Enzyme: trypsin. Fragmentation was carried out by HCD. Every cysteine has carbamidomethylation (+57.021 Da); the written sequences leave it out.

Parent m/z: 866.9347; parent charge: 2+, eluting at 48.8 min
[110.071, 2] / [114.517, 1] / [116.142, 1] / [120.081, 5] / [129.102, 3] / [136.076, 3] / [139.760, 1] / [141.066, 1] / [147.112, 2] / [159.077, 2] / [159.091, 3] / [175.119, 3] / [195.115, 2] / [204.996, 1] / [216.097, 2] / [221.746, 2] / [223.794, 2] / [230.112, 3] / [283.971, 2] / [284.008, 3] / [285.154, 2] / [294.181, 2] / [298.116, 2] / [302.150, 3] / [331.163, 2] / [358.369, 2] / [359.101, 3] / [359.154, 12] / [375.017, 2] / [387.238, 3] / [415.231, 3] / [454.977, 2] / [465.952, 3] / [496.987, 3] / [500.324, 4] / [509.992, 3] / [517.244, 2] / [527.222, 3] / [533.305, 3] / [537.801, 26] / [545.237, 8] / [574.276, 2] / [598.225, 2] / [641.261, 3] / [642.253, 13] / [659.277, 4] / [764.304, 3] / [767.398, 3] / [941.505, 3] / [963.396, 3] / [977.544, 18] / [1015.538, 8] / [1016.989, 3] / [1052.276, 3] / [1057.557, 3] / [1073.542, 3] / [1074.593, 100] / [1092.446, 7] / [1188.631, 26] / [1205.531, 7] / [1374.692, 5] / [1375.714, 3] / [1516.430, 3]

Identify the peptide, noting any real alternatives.
TGAEWNPPLSFSLASR
Confidence: high, 99%

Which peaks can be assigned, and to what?
- 1074.593: y(10)
- 537.801: y(10)²⁺
- 1188.631: y(11)
- 977.544: y(9)
- 642.253: b(6)-NH3
- 359.154: b(4)
- 545.237: b(5)
- 120.081: imm F
- 1374.692: y(12)
- 659.277: b(6)
- 159.091: imm W
- 1057.557: y(10)-NH3
- 641.261: b(6)-H2O
- 175.119: y(1)
- 230.112: b(3)
- 527.222: b(5)-H2O
- 533.305: y(5)
- 767.398: y(7)
- 159.077: b(2)
- 331.163: a(4)
- 141.066: b(2)-H2O

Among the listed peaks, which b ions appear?
b2, b3, b4, b5 and b6.